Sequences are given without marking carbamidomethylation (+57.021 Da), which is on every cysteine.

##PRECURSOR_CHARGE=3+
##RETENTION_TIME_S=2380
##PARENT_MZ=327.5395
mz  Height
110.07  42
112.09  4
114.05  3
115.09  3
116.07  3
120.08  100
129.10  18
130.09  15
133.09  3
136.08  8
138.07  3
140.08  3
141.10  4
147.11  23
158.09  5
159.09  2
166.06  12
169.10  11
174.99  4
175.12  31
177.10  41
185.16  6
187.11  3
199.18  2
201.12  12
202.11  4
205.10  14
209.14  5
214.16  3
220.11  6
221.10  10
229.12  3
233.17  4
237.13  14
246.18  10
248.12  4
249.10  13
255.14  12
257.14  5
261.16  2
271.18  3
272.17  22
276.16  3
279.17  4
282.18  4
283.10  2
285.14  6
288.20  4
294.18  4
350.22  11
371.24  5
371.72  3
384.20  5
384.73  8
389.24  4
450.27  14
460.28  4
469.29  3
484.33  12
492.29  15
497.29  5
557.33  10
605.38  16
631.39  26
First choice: IVHFIVPR (0.99)
Formula: C48H77N13O9
Theoretical neutral mass: 979.5967 Da
Mass error: -0.1 ppm
Intensity explained: 50%
Bonds covered: 6 of 7
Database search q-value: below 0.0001
Taxon: Oryctolagus cuniculus
Measured neutral mass: 979.597 Da
Fragment matches: {"175.12": "y1", "272.17": "y2", "371.24": "y3", "484.33": "y4", "631.39": "y5", "384.73": "y6++", "350.22": "b3", "497.29": "b4", "158.09": "y1-NH3", "255.14": "y2-NH3", "185.16": "a2", "469.29": "a4", "209.14": "int VH-CO", "233.17": "int FI-CO", "237.13": "int VH", "257.14": "int HF-CO", "261.16": "int FI", "285.14": "int HF", "384.20": "int VHF", "110.07": "H immonium", "112.09": "R-NH3 immonium", "120.08": "F immonium"}

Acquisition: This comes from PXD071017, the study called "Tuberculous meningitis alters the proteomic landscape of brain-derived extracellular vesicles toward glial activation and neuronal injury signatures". organism=Oryctolagus cuniculus. The sample: material: brain-derived extracellular vesicles. The peptides result from digestion with trypsin. Spectra were acquired on Orbitrap Exploris 240.